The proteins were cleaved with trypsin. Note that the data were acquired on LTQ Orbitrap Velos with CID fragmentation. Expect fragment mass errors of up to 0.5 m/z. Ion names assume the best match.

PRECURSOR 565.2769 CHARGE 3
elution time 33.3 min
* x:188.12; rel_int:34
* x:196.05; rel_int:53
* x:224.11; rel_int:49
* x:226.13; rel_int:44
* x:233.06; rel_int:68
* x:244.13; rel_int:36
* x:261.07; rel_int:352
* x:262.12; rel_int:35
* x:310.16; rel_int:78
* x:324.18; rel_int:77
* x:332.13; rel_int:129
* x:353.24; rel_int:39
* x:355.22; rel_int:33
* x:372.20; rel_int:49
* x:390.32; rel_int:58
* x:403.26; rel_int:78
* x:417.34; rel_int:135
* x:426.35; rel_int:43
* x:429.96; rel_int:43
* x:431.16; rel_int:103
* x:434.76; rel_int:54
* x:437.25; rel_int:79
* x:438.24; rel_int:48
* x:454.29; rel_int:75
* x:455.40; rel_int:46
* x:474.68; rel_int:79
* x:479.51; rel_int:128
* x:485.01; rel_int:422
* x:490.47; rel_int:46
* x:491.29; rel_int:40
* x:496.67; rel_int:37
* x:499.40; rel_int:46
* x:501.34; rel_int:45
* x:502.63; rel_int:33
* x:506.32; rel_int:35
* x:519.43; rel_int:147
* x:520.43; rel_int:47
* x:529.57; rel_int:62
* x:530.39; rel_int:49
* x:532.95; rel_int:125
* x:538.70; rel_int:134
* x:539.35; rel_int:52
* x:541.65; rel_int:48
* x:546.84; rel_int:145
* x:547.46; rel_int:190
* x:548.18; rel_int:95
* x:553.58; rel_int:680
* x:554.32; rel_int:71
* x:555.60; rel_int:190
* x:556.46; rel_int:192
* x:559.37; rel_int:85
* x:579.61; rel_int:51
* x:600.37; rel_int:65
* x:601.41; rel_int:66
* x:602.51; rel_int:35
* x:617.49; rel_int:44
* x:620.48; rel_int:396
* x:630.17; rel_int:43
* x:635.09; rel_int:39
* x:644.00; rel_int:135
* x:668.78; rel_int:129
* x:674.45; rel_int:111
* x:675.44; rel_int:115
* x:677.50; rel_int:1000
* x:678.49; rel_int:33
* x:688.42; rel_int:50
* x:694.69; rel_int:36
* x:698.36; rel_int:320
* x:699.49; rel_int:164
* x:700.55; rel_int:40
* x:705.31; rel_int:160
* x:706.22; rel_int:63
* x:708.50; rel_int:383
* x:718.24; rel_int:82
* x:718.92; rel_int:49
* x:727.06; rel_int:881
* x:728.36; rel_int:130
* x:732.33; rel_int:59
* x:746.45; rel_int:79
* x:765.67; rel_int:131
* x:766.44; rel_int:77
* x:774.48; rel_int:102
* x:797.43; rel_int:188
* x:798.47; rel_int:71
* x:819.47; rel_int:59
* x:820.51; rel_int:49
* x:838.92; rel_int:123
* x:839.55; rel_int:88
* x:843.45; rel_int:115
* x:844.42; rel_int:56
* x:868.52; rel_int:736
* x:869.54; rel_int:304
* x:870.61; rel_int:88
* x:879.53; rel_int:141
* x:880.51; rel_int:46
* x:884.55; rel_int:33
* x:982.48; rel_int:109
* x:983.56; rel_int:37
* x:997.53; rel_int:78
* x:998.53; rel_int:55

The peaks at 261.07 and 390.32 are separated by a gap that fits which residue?
Gap: 129.25 | Match: glutamate (E) | Residue mass: 129.04

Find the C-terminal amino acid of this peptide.
The residue is lysine (K).

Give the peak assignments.
m/z 261.07: y2 +NK
m/z 390.32: y3 +E
m/z 519.43: y4 +E
m/z 705.31: y5 +W
m/z 417.34: y6²⁺ +K
m/z 538.70: y8²⁺ +QD
m/z 620.48: y9²⁺ +Y
m/z 677.50: y10²⁺ +N
m/z 727.06: y11²⁺ +V
m/z 485.01: y11³⁺
m/z 746.45: b6
m/z 431.16: b7²⁺ +D
m/z 372.20: y3-H2O
m/z 437.25: b4-H2O
m/z 728.36: b6-H2O
m/z 843.45: b7-H2O
m/z 644.00: b10-H2O²⁺
m/z 708.50: b11-H2O²⁺
m/z 774.48: b12²⁺ or y12-H2O²⁺
m/z 559.37: precursor-H2O³⁺
m/z 520.43: y4+i
m/z 706.22: y5+i
m/z 844.42: b7-H2O+i

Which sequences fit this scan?
QIVNYQDKWEENK
Estimated probability: 99%

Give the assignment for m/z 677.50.
The peak at m/z 677.50 belongs to y10²⁺, i.e. the last 10 residues (NYQDKWEENK), charge 2+.